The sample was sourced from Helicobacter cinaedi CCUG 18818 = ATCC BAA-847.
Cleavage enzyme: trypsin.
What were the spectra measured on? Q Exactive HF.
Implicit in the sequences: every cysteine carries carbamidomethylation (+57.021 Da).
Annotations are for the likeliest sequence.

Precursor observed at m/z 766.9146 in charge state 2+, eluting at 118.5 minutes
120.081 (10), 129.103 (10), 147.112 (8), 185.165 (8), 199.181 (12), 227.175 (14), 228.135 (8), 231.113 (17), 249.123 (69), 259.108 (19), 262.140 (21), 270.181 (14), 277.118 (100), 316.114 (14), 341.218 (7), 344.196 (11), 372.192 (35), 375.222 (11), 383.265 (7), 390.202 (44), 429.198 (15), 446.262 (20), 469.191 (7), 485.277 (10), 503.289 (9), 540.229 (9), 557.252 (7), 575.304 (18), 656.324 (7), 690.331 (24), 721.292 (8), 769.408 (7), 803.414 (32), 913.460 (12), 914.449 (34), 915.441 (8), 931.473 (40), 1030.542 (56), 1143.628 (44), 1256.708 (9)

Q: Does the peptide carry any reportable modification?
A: No, there is none to report.

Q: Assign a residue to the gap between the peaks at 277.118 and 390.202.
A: The spacing of 113.084 matches leucine or isoleucine (L/I), whose residue mass is 113.084.

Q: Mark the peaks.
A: y1+ 147.11, y2+ 262.14, y3+ 375.22, y4+ 446.26, y5+ 575.30, y6+ 690.33, y7+ 803.41, y8+ 931.47, y9+ 1030.54, y10+ 1143.63, y11+ 1256.71, b2+ 277.12, b3+ 390.20, b4+ 503.29, y1-H2O+ 129.10, y8-H2O+ 913.46, y8-NH3+ 914.45, b2-H2O+ 259.11, b3-H2O+ 372.19, b4-H2O+ 485.28, a2+ 249.12, internal IL-CO 199.18, internal IL 227.18, internal VQ 228.14, internal DEA 316.11, internal LVQ 341.22, internal LDEA 429.20, F immonium 120.08

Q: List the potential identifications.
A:
  EFILVQLDEAIDK (confidence 99%)

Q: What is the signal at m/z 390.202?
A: The signal at m/z 390.202 is annotated b3+: the first 3 residues (EFI), charge 1+.